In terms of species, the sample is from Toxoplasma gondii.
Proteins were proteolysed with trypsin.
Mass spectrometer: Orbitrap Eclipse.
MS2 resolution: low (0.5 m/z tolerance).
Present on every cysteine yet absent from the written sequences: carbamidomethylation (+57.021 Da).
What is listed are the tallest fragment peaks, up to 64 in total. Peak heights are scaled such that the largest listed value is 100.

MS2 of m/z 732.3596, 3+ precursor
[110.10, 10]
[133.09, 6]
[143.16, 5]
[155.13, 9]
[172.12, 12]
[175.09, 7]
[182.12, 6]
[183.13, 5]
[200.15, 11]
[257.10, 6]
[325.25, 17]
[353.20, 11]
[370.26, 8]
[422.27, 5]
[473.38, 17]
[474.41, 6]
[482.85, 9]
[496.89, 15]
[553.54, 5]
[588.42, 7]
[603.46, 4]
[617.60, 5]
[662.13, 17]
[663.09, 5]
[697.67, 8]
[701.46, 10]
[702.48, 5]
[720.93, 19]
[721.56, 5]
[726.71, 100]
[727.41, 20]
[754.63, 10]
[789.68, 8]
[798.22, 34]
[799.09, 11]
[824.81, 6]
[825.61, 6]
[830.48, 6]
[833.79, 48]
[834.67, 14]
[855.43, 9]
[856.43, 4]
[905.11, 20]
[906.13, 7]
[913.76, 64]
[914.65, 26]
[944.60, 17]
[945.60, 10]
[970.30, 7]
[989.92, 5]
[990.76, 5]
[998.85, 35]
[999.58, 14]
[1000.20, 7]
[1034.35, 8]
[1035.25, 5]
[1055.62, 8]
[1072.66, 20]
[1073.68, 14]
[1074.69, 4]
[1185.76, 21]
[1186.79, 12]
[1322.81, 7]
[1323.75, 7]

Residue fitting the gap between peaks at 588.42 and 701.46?
A difference of 113.04 is observed; it matches leucine or isoleucine (L/I), residue mass 113.08.

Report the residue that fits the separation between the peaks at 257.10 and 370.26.
The spacing comes out at 113.16. That corresponds to leucine or isoleucine (L/I), residue mass 113.08.

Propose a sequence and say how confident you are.
QAGLCASNAHLQNELDNAIR, 99%

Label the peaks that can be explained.
175.09  y(1)
473.38  y(4)
588.42  y(5)
701.46  y(6)
830.48  y(7)
944.60  y(8)
1072.66  y(9)
1185.76  y(10)
1322.81  y(11)
662.13  y(11)++
697.67  y(12)++
754.63  y(13)++
798.22  y(14)++
833.79  y(15)++
913.76  y(16)++
970.30  y(17)++
998.85  y(18)++
1034.35  y(19)++
200.15  b(2)
257.10  b(3)
370.26  b(4)
1055.62  y(9)-NH3
182.12  b(2)-H2O
353.20  b(4)-NH3
855.43  b(9)-H2O
496.89  b(10)-H2O++
553.54  b(11)-H2O++
172.12  a(2)
726.71  precursor-H2O+++
110.10  Imm-H
474.41  y(4) 13C
702.48  y(6) 13C
945.60  y(8) 13C
1073.68  y(9) 13C
1186.79  y(10) 13C
1323.75  y(11) 13C

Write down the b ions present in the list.
b2, b3 and b4.

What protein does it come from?
Uncharacterized protein (TGME49_258090, S8GBZ2), residues 534 to 553.